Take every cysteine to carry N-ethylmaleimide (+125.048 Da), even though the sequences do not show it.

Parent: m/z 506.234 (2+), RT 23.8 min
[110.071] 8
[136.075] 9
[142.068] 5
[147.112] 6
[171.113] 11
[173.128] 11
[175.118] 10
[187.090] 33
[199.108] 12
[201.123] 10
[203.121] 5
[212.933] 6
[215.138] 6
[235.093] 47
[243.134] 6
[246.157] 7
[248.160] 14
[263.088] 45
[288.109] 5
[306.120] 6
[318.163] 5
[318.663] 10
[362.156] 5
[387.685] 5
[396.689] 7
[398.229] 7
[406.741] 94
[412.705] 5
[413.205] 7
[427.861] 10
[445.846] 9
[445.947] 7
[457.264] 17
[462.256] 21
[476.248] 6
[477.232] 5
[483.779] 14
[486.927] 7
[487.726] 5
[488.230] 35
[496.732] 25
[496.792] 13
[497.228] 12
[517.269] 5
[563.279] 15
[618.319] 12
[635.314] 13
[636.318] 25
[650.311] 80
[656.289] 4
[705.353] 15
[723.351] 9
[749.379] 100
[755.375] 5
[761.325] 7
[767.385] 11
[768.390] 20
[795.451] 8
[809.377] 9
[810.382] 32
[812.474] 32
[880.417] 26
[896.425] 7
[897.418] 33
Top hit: MMVSSTEAR
Posterior probability: 99%
Molecular formula: C39H70N12O15S2
Calculated monoisotopic mass: 1010.4525 Da
Backbone bonds with an ion: 7 of 8
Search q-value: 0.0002
Observed mass: 1010.453 Da
Residues whose order the peaks leave open: T6-E7
Interpreted peaks: [(175.118, "y1"), (246.157, "y2"), (476.248, "y4"), (563.279, "y5"), (650.311, "y6"), (749.379, "y7"), (880.417, "y8"), (263.088, "b2"), (362.156, "b3"), (235.093, "a2"), (497.228, "p-H2O 2+")]

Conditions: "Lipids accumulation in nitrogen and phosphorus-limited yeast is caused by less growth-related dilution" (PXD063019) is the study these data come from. Species in the dataset: Yarrowia lipolytica and Rhodotorula toruloides. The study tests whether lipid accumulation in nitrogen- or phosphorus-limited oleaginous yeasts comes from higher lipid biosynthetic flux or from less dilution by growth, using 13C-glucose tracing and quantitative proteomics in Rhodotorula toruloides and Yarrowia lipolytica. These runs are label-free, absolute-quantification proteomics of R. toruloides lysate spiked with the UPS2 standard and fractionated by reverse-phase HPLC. Sample details: strain: IFO0880; material: cells; method: label-free data-dependent acquisition, Orbitrap Fusion Lumos. The sample was digested using trypsin. Fragmentation used: HCD.